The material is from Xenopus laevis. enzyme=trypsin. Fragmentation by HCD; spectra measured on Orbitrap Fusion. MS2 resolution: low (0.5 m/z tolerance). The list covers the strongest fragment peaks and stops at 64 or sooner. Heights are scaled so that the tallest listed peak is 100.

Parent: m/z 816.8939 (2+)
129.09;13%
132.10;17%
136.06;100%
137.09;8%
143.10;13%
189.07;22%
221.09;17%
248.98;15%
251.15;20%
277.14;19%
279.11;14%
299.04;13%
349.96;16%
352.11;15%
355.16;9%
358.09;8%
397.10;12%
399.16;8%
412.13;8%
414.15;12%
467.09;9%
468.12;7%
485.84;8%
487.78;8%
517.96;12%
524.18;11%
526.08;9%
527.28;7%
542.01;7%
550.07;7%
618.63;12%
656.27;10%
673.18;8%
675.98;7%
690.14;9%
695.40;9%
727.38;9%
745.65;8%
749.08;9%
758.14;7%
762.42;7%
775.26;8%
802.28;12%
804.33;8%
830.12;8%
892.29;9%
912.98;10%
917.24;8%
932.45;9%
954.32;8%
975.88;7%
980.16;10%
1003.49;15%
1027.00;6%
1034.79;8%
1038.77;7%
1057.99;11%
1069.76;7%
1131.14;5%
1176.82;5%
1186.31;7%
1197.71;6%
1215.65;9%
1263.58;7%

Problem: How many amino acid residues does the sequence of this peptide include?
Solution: Residue count: 14.

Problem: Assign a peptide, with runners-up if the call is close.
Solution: LYIQGDLEAYDYGL
Match probability: 0.99

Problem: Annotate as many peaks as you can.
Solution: 132.10: y1; 136.06: imm Y; 189.07: y2; 248.98: a2; 277.14: b2; 352.11: y3; 467.09: y4; 673.18: b6-17; 932.45: b8; 1003.49: b9; 1263.58: b11-18

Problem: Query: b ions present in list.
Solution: b2, b8 and b9.

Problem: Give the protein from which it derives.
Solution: Glutathione S-transferase omega (MGC82327, Q6NRQ9), residues 228 to 241; number of other genes with the same peptide: 1.

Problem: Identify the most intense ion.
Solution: m/z 136.06 corresponds to imm Y, i.e. the immonium ion of tyrosine.